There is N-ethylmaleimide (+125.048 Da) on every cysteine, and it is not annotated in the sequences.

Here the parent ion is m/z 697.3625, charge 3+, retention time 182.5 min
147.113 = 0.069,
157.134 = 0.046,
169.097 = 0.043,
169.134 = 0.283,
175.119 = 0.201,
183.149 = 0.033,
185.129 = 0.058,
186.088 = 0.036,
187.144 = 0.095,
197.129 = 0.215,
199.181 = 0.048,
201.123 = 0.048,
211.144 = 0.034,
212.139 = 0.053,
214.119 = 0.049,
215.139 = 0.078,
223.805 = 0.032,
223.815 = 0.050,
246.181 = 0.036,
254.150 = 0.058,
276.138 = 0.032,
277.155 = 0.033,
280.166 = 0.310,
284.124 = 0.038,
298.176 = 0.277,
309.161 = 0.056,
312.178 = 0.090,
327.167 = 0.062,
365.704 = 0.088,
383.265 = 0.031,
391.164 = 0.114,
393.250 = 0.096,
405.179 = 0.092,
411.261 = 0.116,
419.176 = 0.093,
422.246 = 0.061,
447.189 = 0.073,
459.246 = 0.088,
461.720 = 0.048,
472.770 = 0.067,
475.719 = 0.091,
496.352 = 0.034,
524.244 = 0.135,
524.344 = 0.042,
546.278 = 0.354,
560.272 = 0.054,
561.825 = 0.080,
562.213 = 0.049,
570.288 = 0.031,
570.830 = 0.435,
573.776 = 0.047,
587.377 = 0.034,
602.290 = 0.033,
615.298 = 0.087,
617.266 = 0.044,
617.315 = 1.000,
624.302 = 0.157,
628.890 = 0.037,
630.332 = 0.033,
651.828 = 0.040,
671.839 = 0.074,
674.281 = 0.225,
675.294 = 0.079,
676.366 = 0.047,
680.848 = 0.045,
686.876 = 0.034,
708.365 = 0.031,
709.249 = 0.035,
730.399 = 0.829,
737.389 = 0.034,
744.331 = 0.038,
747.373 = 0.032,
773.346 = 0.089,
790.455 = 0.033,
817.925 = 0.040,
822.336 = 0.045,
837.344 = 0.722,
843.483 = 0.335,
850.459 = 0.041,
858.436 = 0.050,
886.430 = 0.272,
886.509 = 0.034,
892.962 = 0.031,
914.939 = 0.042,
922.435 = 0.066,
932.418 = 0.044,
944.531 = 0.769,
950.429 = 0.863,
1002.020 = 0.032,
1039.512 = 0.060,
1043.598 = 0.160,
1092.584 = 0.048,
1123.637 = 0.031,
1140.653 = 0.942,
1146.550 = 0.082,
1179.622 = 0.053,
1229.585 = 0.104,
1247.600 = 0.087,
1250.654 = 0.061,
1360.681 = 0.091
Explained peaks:
175.119: y1 +R
312.178: y2 +H
459.246: y3 +F
546.278: y4 +S
617.315: y5 +A
309.161: y5++
730.399: y6 +I
365.704: y6++
843.483: y7 +L
422.246: y7++
944.531: y8 +T
472.770: y8++
1043.598: y9 +V
1140.653: y10 +P
570.830: y10++
850.459: y15++
276.138: b2 +KM[+15.9949]
391.164: b3 +D
617.266: b5 +PE
674.281: b6 +G
837.344: b7 +Y
419.176: b7++
950.429: b8 +I
475.719: b8++
524.244: b9++ +P
1146.550: b10 +V
573.776: b10++
1247.600: b11 +T
624.302: b11++
1360.681: b12 +L
680.848: b12++
737.389: b13++ +I
561.825: y10-H2O++
212.139: b2-CH4SO
327.167: b3-CH4SO
773.346: b7-CH4SO
886.430: b8-CH4SO
932.418: b8-H2O
1229.585: b11-H2O
615.298: b11-H2O++
671.839: b12-H2O++
922.435: a8
157.134: internal IA-CO
169.134: internal PV-CO
183.149: internal IP-CO
185.129: internal IA
187.144: internal TL-CO
197.129: internal PV
201.123: internal VT
211.144: internal IP
215.139: internal TL
277.155: internal YI
280.166: internal PVT-H2O
284.124: internal PEG
298.176: internal PVT
411.261: internal IPVT
447.189: internal PEGY
524.344: internal PVTLI
560.272: internal PEGYI
Interpretation: KM[+15.9949]DPEGYIPVTLIASFHR
ID confidence: very high, 99%
Next best: none in contention
Chemical formula: C95H148N24O27S | Calculated mass: 2089.0666 Da | Error: -0.5 ppm | Share of listed intensity explained: 86% | Bonds covered: 15 of 17 | Residues whose order the peaks leave open: K1-M2, P4-E5

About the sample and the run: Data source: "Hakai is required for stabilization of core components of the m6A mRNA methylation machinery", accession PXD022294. Source species: Drosophila melanogaster. The sample: strain: S2R+; material: cells; genotype: control knockdown (lacZ dsRNA). Enzyme used for proteolysis: trypsin. MS/MS on Q Exactive Plus, fragmentation by HCD.